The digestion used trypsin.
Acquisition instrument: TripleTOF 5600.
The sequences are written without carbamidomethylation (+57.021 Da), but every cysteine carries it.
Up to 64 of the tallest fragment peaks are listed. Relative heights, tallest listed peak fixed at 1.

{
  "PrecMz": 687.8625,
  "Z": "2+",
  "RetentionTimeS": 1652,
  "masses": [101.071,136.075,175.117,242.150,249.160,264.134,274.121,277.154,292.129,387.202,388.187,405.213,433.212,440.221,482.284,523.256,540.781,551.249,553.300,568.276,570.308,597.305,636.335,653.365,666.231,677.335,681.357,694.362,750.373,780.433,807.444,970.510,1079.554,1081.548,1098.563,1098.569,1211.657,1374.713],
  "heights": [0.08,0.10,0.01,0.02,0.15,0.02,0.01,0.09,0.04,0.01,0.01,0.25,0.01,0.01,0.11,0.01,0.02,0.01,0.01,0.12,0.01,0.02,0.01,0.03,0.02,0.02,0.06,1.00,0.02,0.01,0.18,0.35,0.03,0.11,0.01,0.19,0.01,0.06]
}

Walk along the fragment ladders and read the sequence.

The precursor ion at m/z 687.8625 carries charge 2+, so its neutral mass is 1373.710 Da.

y ladder from the C-terminus, baseline water + proton = 19.018:
y1 175.117: +156.099 = R
y? 482.284: +307.167 = a stretch of undetermined residues
y? 597.305: +115.021 = D
y? 694.362: +97.057 = P
y? 807.444: +113.082 = L/I
y? 970.510: +163.066 = Y
y? 1098.569: +128.059 = Q
y? 1211.657: +113.088 = L/I
Intact peptide (MH+) less the final y ion: 163.06 = Y

b ladder (N-terminus first), start = proton (1.007):
b2 277.154: +276.147 = a gap (could be L/I + Y, in either order)
b3 405.213: +128.059 = Q
b4 568.276: +163.063 = Y
b5 681.357: +113.081 = L/I

Result: YLQYLPD<307.167>R, incomplete where a mass is shown. Each L may be isoleucine.

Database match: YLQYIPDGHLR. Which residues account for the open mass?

The gap of 307.167 is GHL, calculated 307.164.
Whole peptide: calculated 1373.709 Da, measured 1373.710.

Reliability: confident, 99%
Fragment assignments: immonium Q (101.071), immonium Y (136.075), y1 (175.117), internal LQ (242.150), a2 (249.160), internal QY-CO (264.134), b2 (277.154), internal QY (292.129), b3-H2O (387.202), b3-NH3 (388.187), b3 (405.213), y4 (482.284), y9-H2O²⁺ (540.781), b4-NH3 (551.249), b4 (568.276), y5 (597.305), a5 (653.365), y6-NH3 (677.335), b5 (681.357), y6 (694.362), y7 (807.444), y8 (970.510), y9-NH3 (1081.548), y9 (1098.569), y10 (1211.657), prec (1374.713)